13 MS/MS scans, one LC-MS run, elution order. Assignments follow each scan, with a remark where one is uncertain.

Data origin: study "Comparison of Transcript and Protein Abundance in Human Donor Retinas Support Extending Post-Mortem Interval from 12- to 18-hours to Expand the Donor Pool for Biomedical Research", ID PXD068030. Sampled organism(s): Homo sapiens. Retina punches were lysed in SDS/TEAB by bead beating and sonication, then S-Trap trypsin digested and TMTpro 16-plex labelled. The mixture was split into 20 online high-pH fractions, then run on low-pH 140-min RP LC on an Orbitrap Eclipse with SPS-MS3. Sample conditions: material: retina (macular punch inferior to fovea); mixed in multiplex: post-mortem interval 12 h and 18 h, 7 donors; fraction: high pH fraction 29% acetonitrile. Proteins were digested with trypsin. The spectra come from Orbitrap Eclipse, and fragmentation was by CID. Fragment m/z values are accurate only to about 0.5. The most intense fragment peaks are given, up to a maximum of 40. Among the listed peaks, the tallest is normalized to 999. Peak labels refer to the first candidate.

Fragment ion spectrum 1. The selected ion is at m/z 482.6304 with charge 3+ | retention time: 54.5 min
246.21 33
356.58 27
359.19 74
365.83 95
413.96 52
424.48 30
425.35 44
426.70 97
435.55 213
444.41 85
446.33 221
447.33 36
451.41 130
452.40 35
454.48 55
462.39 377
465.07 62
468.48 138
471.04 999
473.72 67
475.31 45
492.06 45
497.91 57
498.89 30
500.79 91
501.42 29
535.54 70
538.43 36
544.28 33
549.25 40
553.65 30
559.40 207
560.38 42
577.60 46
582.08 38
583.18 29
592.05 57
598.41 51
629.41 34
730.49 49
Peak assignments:
ion	m/z
y2	246.21
b5(2+)	365.83
b6-H2O(2+)	435.55
b6(2+)	444.41
y4	446.33
b2	475.31
b7(2+)	500.79
y5	559.40
y5+i	560.38
b4	629.41
b5	730.49
Best match: (+304.21)-LGPGTR(+0.98)LSLAR
Reliability: 90%
Lower-ranked matches: none in contention
Modifications: a TMTpro tag on the N-terminus and citrullination on R6
Bond coverage: 6 of 10
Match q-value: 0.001
Protein's organism: Homo sapiens

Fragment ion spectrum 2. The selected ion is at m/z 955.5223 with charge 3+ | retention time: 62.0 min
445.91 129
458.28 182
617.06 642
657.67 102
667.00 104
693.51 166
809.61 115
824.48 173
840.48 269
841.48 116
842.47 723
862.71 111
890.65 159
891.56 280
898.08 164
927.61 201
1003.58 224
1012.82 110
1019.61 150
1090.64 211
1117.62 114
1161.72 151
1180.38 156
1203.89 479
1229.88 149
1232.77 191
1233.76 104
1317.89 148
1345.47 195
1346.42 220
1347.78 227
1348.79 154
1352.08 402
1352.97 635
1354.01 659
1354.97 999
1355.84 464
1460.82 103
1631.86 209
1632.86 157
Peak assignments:
ion	m/z
y5(2+)	445.91
y4	458.28
y9(2+)	617.06
b9(2+)	667.00
b4 or b10-H2O(2+)	693.51
b5	840.48
b5+i	841.48
y5	890.65
b6	1003.58
y16(2+)	1012.82
y6	1019.61
y7	1090.64
b7	1117.62
y8	1161.72
y19(2+)	1180.38
b17(2+)	1203.89
y20(2+)	1229.88
y9	1232.77
y9+i	1233.76
b20(2+)	1345.47
y10	1347.78
y10+i	1348.79
y11	1460.82
b12	1631.86
b12+i	1632.86
Best match: (+304.21)-TVTSFYNQSAIDAAAEK(+304.21)PSVR via the M+1 peak
Reliability: 99%
Lower-ranked matches: none in contention
Modifications: a TMTpro tag on the N-terminus and a TMTpro tag on K17
Bond coverage: 15 of 20
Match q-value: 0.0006
Protein's organism: Homo sapiens

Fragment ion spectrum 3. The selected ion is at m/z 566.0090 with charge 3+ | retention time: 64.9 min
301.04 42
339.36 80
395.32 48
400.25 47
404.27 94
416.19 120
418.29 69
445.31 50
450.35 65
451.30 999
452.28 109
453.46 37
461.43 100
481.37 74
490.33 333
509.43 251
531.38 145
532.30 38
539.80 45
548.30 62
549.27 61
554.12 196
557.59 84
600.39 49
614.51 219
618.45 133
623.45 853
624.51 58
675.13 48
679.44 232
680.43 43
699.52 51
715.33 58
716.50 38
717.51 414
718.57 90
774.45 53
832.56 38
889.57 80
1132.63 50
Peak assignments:
ion	m/z
y4(2+)	404.27
b1	418.29
b6(2+)	445.31
y1	451.30
y1+i	452.28
y6-H2O(2+)	481.37
y6(2+)	490.33
b7(2+)	509.43
b2	531.38
b2+i	532.30
y7(2+)	539.80
b3-H2O	600.39
b9-H2O(2+)	614.51
b3	618.45
b9(2+)	623.45
y3	679.44
y3+i	680.43
b4-H2O	699.52
b4	717.51
b4+i	718.57
b5	832.56
b6	889.57
b8	1132.63
Best match: (+304.21)-ILSVN(+0.98)GQDLK(+304.21)
Reliability: 85%
Lower-ranked matches: none in contention
Modifications: a TMTpro tag on the N-terminus, deamidation on N5 and a TMTpro tag on K10
Bond coverage: 9 of 9
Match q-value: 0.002
Protein's organism: Homo sapiens

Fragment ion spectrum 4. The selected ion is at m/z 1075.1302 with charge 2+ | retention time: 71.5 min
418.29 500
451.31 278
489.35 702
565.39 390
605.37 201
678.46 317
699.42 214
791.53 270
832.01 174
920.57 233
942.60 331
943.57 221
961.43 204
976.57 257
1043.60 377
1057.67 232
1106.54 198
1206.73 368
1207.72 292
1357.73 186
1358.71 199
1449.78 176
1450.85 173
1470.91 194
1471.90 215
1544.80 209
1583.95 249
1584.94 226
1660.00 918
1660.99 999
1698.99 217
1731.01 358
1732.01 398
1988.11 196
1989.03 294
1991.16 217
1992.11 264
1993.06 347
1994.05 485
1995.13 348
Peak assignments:
ion	m/z
b1	418.29
y1	451.31
b2	489.35
y2	565.39
y3	678.46
b4	699.42
y4	791.53
y5	920.57
b6	942.60
b6+i	943.57
y9	1206.73
y9+i	1207.72
b11	1357.73
b11+i	1358.71
y11	1449.78
y11+i	1450.85
b12	1470.91
b12+i	1471.90
y12-H2O	1544.80
b13	1583.95
b13+i	1584.94
y13	1660.00
y13+i	1660.99
y14	1731.01
y14+i	1732.01
Best match: (+304.21)-LAPLNEGGTAELLNK(+304.21) via the M+1 peak
Reliability: 95%
Lower-ranked matches: none in contention
Modifications: a TMTpro tag on the N-terminus and a TMTpro tag on K15
Bond coverage: 9 of 14
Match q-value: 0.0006
Protein's organism: Homo sapiens

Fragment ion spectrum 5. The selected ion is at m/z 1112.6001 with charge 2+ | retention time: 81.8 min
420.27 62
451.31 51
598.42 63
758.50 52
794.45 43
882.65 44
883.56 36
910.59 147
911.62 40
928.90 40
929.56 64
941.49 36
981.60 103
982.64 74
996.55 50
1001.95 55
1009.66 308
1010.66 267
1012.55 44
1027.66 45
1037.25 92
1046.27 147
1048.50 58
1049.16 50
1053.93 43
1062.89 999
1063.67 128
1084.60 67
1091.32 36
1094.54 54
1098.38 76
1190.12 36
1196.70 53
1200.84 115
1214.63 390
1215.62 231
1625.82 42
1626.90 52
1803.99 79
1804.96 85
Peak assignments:
ion	m/z
b1	420.27
y1	451.31
y2	598.42
y6	996.55
b13	1625.82
b13+i	1626.90
y14	1803.99
y14+i	1804.96
Best match: (+304.21)-DGSSSTEMQLTAIFK(+304.21) via the M+1 peak
Reliability: 60%
Lower-ranked matches: none in contention

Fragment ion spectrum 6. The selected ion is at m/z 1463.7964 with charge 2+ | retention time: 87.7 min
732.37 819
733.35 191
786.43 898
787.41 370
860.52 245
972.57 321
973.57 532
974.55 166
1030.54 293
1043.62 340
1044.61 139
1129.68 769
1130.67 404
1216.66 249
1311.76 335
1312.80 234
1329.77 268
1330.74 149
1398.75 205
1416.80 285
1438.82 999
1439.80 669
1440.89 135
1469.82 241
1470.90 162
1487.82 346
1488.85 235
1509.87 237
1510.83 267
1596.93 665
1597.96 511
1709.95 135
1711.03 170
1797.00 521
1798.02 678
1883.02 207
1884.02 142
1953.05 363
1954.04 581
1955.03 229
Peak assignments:
ion	m/z
b5	732.37
b5+i	733.35
y6	786.43
y6+i	787.41
b7	860.52
y8	972.57
b8	973.57
b8+i	974.55
b9	1030.54
y9	1043.62
y9+i	1044.61
b10	1129.68
b10+i	1130.67
b11	1216.66
b12-H2O	1311.76
b12-H2O+i	1312.80
b12	1329.77
b12+i	1330.74
b13-H2O	1398.75
b13	1416.80
y14	1438.82
y14+i	1439.80
b14-H2O	1469.82
b14-H2O+i	1470.90
b14	1487.82
b14+i	1488.85
y15	1509.87
y15+i	1510.83
y16	1596.93
y16+i	1597.96
y17	1709.95
y17+i	1711.03
y18	1797.00
y18+i	1798.02
b19	1883.02
b19+i	1884.02
y20	1953.05
b20	1954.04
b20+i	1955.03
Best match: (+304.21)-GPSADGALGVSISAPGGAIASVPNWTLR via the M+1 peak
Reliability: 90%
Lower-ranked matches: none in contention
Modifications: a TMTpro tag on the N-terminus
Bond coverage: 12 of 27
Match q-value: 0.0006
Protein's organism: Homo sapiens

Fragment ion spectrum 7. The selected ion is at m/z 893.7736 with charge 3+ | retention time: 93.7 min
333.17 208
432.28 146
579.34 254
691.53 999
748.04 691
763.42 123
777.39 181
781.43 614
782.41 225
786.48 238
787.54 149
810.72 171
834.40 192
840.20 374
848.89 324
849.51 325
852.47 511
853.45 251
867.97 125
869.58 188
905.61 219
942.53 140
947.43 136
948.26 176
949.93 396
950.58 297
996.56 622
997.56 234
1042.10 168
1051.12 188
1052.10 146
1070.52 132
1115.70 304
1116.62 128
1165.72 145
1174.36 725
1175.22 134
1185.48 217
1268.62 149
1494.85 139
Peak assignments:
ion	m/z
y3	333.17
y4	432.28
y5	579.34
b10(2+)	691.53
b11(2+)	748.04
y7-H2O	763.42
y7	781.43
y7+i	782.41
y8-H2O	834.40
b13-H2O(2+)	840.20
b13(2+)	848.89
y8	852.47
y8+i	853.45
b14-H2O(2+)	905.61
b15(2+)	949.93
b6	996.56
b6+i	997.56
b17-H2O(2+)	1042.10
b17(2+)	1051.12
y10	1070.52
b18-H2O(2+)	1115.70
b19(2+)	1174.36
y11	1185.48
b9	1268.62
b11	1494.85
Best match: (+304.21)-LC(+57.02)DFGVSGQLIDSMAN(+0.98)SFVGTR
Reliability: 90%
Lower-ranked matches: none in contention
Modifications: a TMTpro tag on the N-terminus, carbamidomethylation on C2 and deamidation on N16
Bond coverage: 11 of 21
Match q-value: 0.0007

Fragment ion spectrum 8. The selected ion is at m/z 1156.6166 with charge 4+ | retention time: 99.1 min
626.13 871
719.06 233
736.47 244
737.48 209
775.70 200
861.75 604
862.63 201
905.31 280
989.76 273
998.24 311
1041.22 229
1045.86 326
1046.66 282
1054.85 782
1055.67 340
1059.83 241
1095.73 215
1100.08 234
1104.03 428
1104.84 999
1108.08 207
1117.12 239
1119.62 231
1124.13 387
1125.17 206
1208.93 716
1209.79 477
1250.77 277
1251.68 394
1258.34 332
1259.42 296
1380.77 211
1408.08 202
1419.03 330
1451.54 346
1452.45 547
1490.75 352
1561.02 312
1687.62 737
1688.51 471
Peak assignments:
ion	m/z
b6(2+)	626.13
b8(2+)	719.06
b9(2+)	775.70
b11(2+)	861.75
b12(2+)	905.31
b13(2+)	998.24
b14(2+)	1054.85
y18(2+)	1208.93
b6	1250.77
y19(2+)	1258.34
b20(2+)	1380.77
y21(2+)	1408.08
y22(2+)	1451.54
b31(3+)	1452.45
Best match: (+304.21)-K(+304.21)VVSLN(+0.98)GELGDSWIVPLDNLTK(+304.21)DDLDEEEDTHL via the M+1 peak
Reliability: 80%
Lower-ranked matches: none in contention

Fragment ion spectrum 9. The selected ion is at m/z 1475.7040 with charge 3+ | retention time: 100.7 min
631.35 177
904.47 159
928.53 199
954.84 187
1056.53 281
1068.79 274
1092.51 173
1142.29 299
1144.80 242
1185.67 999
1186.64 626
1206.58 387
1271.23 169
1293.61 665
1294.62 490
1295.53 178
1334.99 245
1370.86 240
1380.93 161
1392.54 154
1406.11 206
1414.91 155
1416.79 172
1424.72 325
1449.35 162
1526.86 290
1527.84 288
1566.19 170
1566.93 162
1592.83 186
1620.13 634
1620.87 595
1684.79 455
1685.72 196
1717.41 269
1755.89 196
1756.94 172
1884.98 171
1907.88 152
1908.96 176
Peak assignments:
ion	m/z
y6	631.35
y9	904.47
b5	928.53
y19(2+)	954.84
b6	1056.53
y11	1092.51
b17(2+)	1144.80
b7	1185.67
b7+i	1186.64
y12	1206.58
y25(2+)	1271.23
y13	1293.61
y13+i	1294.62
y26(2+)	1334.99
y27(2+)	1370.86
y14	1392.54
y28(2+)	1406.11
b23(2+)	1416.79
b10	1526.86
b10+i	1527.84
b26(2+)	1566.19
y16	1592.83
y32(2+)	1620.13
y33(2+) or b12	1684.79
b29(2+)	1717.41
b13	1755.89
b13+i	1756.94
y19	1907.88
y19+i	1908.96
Best match: (+304.21)-MYTDIQEPMLSAAQEQFGGN(+0.98)PFASLVSNTSSGEGSQPSR via the M+1 peak
Reliability: 40%
Lower-ranked matches: (+304.21)-MYTDIQEPMLSAAQEQFGGNPFASLVSNTSSGEGSQPSR via the M+2 peak, 25%; (+304.21)-MYTDIQEPMLSAAQEQ(+0.98)FGGNPFASLVSNTSSGEGSQPSR via the M+1 peak, 10%; (+304.21)-MYTDIQEPMLSAAQ(+0.98)EQFGGNPFASLVSNTSSGEGSQPSR via the M+1 peak, 10%
Protein's organism: Homo sapiens

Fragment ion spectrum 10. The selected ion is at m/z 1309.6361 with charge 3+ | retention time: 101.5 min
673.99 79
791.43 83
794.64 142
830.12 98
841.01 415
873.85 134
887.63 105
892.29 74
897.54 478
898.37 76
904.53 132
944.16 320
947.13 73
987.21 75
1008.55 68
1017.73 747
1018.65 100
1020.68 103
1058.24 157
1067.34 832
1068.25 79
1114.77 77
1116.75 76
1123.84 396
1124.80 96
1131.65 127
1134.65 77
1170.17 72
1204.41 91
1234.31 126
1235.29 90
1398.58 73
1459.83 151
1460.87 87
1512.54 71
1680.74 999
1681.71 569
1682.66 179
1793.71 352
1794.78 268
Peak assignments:
ion	m/z
b11(2+)	673.99
b5	791.43
b14(2+)	794.64
b15(2+)	830.12
y15(2+)	841.01
b16(2+) or b6-NH3	887.63
y7	892.29
y16(2+)	897.54
b6	904.53
b17(2+)	944.16
y17(2+)	947.13
b18-H2O(2+)	1008.55
b18(2+)	1017.73
y18(2+)	1020.68
b19-H2O(2+)	1058.24
b19(2+)	1067.34
b20(2+)	1123.84
b8	1131.65
y20(2+)	1134.65
y21(2+)	1170.17
y23(2+)	1234.31
y12	1398.58
b12	1459.83
b12+i	1460.87
y13	1512.54
y15	1680.74
y15+i	1681.71
y16	1793.71
y16+i	1794.78
Best match: (+304.21)-DQTAALLNSAGLGAADLFVLPANC(+57.02)GSSDGC(+57.02)EELER via the M+1 peak
Reliability: 90%
Lower-ranked matches: none in contention
Modifications: a TMTpro tag on the N-terminus, carbamidomethylation on C24 and carbamidomethylation on C30
Bond coverage: 14 of 34
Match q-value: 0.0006
Protein's organism: Homo sapiens

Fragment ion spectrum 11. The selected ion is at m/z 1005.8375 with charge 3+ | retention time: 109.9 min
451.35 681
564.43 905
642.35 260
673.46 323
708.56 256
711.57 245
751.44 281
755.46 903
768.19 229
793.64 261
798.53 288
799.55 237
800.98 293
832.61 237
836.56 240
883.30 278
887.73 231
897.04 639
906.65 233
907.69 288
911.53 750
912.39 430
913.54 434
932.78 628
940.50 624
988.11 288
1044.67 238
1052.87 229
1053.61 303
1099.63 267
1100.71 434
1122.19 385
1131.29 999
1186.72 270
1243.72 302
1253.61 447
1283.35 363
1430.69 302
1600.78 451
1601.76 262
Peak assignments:
ion	m/z
y1	451.35
y2	564.43
b3	642.35
y10(2+)	708.56
y3	711.57
b12(2+)	751.44
b4	755.46
y12(2+)	793.64
y4	798.53
b13(2+)	800.98
b14(2+)	836.56
y14(2+)	887.73
b16-H2O(2+)	906.65
b6	911.53
b6+i	912.39
y5	913.54
y17(2+)	1052.87
y6	1099.63
b19-H2O(2+)	1100.71
y19(2+)	1131.29
y7	1186.72
y8	1243.72
b22(2+)	1283.35
b11	1430.69
b13	1600.78
b13+i	1601.76
Best match: (+304.21)-VSC(+47.98)LGVTDDGMAVATGSWDSFLK(+304.21)
Reliability: 85%
Lower-ranked matches: none in contention
Modifications: a TMTpro tag on the N-terminus, trioxidation on C3 and a TMTpro tag on K23
Bond coverage: 16 of 22
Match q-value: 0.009

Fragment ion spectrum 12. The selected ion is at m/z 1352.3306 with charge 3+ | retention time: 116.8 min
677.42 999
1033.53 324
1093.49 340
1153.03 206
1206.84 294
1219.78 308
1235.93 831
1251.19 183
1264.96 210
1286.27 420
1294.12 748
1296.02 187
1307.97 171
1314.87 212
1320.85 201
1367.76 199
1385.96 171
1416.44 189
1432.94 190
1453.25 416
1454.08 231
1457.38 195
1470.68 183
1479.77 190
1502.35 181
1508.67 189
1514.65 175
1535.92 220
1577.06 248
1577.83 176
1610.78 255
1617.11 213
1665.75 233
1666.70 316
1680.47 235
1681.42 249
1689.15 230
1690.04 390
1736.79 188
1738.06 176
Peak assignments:
ion	m/z
y3	677.42
y6	1033.53
b7	1093.49
y7	1219.78
b20-H2O(2+)	1251.19
y8	1320.85
b23(2+)	1367.76
b11	1479.77
b25-H2O(2+)	1502.35
y11	1535.92
b12	1665.75
b28-H2O(2+)	1680.47
b28(2+)	1689.15
b13	1736.79
b29(2+)	1738.06
Best match: (+304.21)-DNSLDMLGTDIWAANTFDSFSGATWDLQPEK(+304.21) via the M+1 peak
Reliability: 90%
Lower-ranked matches: none in contention
Modifications: a TMTpro tag on the N-terminus and a TMTpro tag on K31
Bond coverage: 10 of 30
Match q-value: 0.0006
Protein's organism: Homo sapiens

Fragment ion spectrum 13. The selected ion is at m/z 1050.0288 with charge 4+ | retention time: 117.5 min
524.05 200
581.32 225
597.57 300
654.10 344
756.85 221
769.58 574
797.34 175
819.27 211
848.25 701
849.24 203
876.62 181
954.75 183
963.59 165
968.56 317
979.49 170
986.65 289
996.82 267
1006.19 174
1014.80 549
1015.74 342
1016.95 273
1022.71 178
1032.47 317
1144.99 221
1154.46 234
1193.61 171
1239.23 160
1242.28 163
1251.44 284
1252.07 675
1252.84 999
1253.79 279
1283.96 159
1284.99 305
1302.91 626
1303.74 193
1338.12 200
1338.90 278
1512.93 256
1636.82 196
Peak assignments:
ion	m/z
b7(2+)	524.05
b8(2+)	597.57
b9(2+)	654.10
b5	876.62
b8	1193.61
y23(2+)	1252.07
y25(2+)	1338.12
Best match: (+304.21)-VDDEILGFISEATPLGGIQAASTESC(+57.02)NQQLDLALC(+57.02)R via the M+1 peak
Reliability: 55%
Lower-ranked matches: none in contention